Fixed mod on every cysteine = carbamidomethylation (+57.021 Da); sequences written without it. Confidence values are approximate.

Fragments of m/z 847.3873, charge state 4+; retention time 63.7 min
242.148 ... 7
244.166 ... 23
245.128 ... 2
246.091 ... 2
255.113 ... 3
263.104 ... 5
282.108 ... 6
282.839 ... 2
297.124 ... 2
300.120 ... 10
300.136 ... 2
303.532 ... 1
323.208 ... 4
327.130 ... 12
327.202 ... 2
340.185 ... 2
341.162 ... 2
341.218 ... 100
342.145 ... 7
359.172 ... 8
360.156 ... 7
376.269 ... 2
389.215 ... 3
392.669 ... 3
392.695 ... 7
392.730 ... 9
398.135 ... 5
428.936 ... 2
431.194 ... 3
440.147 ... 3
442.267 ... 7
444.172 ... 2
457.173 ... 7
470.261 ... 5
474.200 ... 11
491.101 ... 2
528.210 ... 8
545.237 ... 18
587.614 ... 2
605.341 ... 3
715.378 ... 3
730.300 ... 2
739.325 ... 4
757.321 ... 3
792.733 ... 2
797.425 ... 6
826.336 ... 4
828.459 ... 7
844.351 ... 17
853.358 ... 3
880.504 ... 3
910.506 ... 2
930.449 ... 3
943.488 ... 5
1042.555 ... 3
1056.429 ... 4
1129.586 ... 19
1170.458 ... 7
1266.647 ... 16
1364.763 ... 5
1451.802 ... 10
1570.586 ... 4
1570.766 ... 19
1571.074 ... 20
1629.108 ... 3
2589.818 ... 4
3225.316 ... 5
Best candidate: NPFDAPDSPDNLNMDSFDKHSVDLSWTPPK
Posterior probability: 0.99
Calculated monoisotopic mass: 3385.5197 Da
Error: +0.1 ppm
Share of listed intensity explained: 65%
Precursor neutral mass: 3385.520 Da
Residues whose order the peaks leave open: N1-F3, P6-D7, P9-D10, N11-K19, S25-W26, P29-K30
Peaks accounted for:
  244.166 y2
  341.218 y3
  442.267 y4
  715.378 y6
  828.459 y7
  943.488 y8
  1042.555 y9
  1129.586 y10
  1266.647 y11
  359.172 b3
  474.200 b4
  545.237 b5
  757.321 b7
  844.351 b8
  1056.429 b10
  323.208 y3-H2O
  341.162 b3-H2O
  342.145 b3-NH3
  457.173 b4-NH3
  528.210 b5-NH3
  826.336 b8-H2O
  245.128 PF internal
  246.091 NM internal
  263.104 FD internal
  282.108 PDS-H2O internal
  300.120 PDS internal
  327.130 PDN internal
  360.156 PFD internal
  431.194 PFDA internal

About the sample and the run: The origin of the sample is Schistosoma mansoni. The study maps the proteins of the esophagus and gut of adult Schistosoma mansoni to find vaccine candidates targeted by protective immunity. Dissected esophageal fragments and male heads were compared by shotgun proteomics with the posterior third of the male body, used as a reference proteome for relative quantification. The sample: material: esophageal fragment; time: adult, 45 days after mouse infection. The proteins had been digested by trypsin.